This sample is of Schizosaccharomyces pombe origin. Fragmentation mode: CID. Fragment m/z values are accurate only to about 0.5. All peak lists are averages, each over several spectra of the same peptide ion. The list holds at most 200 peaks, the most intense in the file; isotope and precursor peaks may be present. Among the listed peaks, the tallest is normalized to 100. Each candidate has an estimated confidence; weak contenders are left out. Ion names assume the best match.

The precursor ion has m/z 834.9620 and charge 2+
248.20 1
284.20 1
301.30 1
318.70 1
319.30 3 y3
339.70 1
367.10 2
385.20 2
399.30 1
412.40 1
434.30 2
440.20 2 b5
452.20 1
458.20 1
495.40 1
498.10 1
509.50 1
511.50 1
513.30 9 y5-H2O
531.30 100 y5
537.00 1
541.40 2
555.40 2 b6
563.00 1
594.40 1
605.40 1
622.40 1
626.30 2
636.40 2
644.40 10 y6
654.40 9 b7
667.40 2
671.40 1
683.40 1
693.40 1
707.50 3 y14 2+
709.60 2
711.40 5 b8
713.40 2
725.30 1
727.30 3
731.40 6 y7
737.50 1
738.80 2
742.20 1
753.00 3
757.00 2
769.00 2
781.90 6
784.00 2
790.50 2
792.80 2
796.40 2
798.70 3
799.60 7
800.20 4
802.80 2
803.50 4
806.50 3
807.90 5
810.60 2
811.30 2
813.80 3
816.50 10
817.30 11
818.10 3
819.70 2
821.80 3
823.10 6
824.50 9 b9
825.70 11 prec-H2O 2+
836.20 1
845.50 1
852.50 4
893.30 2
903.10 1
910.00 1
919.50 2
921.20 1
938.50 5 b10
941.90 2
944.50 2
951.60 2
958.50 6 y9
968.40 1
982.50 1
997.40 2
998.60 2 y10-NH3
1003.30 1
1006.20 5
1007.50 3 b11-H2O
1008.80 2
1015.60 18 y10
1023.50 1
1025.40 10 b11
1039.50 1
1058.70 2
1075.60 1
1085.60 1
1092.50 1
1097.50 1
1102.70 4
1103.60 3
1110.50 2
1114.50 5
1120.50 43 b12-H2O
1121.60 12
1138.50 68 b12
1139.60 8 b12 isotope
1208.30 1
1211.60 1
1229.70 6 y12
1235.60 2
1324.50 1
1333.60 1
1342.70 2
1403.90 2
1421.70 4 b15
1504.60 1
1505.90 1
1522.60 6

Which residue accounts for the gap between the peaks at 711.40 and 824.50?
They sit 113.10 apart, and that matches leucine or isoleucine (L/I) (residue mass 113.08).

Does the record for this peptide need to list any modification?
Negative.

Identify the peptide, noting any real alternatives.
GVVAIDVGINSIPDATK
Confidence in the match: 0.99

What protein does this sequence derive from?
C-1-tetrahydrofolate synthase, cytoplasmic (SPBC839.16, Q8WZJ7), residues 226 to 242.

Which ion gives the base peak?
mz=531.30; ion=y5; description=the last 5 residues (PDATK), charge 1+

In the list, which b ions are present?
b5, b6, b7, b8, b9, b10, b11, b12 and b15.